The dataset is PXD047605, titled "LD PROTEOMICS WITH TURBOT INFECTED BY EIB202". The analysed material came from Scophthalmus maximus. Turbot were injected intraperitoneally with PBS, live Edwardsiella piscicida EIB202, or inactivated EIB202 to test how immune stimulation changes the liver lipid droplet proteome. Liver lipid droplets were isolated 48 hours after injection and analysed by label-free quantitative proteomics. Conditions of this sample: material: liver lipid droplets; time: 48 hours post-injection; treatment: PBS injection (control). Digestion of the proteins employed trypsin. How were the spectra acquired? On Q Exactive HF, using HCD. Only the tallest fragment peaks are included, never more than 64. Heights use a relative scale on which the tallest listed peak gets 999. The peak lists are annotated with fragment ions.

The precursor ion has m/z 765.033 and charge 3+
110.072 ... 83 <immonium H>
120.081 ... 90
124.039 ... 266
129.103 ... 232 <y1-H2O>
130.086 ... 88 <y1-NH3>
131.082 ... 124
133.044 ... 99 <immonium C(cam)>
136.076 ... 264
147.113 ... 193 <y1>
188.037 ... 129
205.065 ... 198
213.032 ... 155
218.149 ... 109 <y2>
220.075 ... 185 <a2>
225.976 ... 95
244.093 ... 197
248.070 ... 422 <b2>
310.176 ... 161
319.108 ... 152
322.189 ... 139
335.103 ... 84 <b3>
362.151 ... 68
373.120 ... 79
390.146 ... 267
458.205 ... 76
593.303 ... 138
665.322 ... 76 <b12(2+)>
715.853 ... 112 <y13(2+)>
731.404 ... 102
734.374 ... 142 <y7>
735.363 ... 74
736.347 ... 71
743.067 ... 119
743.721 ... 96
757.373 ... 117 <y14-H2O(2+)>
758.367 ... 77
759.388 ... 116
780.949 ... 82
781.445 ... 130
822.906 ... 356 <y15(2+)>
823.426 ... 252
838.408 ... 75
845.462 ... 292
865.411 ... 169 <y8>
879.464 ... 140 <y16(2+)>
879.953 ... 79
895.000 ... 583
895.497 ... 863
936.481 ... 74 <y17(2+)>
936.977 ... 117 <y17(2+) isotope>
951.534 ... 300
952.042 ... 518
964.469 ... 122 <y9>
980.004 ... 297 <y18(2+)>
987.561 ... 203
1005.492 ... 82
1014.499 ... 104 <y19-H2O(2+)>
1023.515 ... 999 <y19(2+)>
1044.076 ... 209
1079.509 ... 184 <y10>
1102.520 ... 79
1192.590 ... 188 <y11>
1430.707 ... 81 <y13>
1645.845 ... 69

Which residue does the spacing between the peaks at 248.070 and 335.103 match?
The observed gap, 87.033, agrees with the residue mass of serine (S), 87.032.

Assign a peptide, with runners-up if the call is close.
1. SC(cam)SSNLLTTHLDVMSQDSVAK [near certain, 99%]